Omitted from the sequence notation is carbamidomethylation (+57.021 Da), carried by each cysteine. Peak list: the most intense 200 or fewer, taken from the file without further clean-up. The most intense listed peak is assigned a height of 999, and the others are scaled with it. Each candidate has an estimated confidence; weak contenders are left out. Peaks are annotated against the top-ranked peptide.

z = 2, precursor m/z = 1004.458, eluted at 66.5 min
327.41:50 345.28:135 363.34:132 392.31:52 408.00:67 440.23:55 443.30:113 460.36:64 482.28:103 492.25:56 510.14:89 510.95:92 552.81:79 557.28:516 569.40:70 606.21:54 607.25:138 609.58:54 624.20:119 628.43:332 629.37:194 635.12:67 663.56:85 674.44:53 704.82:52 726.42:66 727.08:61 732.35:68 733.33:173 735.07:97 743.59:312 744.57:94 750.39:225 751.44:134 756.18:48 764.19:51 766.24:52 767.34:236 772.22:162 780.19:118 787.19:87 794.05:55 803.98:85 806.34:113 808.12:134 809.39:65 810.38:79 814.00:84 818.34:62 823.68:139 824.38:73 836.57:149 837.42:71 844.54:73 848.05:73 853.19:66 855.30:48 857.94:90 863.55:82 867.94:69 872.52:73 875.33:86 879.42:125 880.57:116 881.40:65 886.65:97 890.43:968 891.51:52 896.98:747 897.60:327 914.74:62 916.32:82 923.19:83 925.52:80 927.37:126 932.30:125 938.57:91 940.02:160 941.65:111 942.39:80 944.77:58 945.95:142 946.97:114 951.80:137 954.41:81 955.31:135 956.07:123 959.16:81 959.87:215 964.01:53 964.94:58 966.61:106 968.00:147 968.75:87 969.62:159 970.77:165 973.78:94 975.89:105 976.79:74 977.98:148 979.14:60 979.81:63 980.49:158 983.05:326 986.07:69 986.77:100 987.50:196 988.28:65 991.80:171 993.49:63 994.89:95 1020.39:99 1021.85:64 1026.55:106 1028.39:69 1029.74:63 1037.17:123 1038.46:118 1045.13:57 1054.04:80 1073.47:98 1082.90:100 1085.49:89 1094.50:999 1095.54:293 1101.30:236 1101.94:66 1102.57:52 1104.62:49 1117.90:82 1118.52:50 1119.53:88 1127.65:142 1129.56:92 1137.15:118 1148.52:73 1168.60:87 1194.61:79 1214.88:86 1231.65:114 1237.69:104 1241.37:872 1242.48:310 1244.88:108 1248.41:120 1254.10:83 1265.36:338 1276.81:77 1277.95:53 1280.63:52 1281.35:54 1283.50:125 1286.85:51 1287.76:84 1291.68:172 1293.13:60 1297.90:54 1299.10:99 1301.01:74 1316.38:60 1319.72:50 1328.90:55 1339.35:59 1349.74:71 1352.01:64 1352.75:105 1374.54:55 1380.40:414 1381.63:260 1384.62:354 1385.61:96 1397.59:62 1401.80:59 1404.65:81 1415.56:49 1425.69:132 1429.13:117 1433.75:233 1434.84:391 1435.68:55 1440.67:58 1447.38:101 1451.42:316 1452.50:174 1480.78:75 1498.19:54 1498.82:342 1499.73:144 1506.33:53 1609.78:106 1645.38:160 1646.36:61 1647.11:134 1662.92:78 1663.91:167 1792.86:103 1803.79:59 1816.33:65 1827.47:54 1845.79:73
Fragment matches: 345.28 (y3 +PTK); 460.36 (y4 +D); 557.28 (y5 +P); 628.43 (y6 +A); 743.59 (y7 +D); 890.43 (y8 +F); 1094.50 (y10 +GF); 1241.37 (y11 +F); 1384.62 (y12 +E(me)); 1498.82 (y13 +N); 1792.86 (y15 +FF); 896.98 (y15²⁺); 363.34 (b3 +TNF); 510.14 (b4 +F); 624.20 (b5 +N); 767.34 (b6 +E(me)); 1118.52 (b9 +FGF); 1265.36 (b10 +F); 1380.40 (b11 +D); 1451.42 (b12 +A); 1480.78 (y13-H2O); 492.25 (b4-H2O); 606.21 (b5-H2O); 607.25 (b5-NH3); 750.39 (b6-NH3); 482.28 (a4); 954.41 (b8-NH3 or y16²⁺); 744.57 (y7 isotope); 751.44 (b6-NH3 isotope); 891.51 (y8 isotope); 1095.54 (y10 isotope); 1242.48 (y11 isotope); 1385.61 (y12 isotope); 1452.50 (b12 isotope); 1499.73 (y13 isotope)
Suggested sequence: TNFFNE(me)FGFFDAPDPTK - 90%
Mods: methylation on E6 | Formula: C96H126N20O28 | Calculated monoisotopic mass: 2006.9050 Da | Matched intensity: 37% | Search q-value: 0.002 | Measured neutral mass: 2006.901 Da | Order not fixed by the main ion series: T1-N2, G8-F9, P15-K17

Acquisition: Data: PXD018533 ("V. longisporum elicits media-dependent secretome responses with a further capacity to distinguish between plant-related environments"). Species sampled: Verticillium longisporum. Sample conditions: strain: Vl43; material: culture supernatant (exoproteome); medium: simulated xylem medium; time: 4 days in test medium after 4 days pre-culture. Proteins were cut into peptides with trypsin. Fragmentation was carried out by CID, with LTQ Orbitrap Velos as the instrument. Fragments were measured at unit resolution, so match them within 0.5 m/z.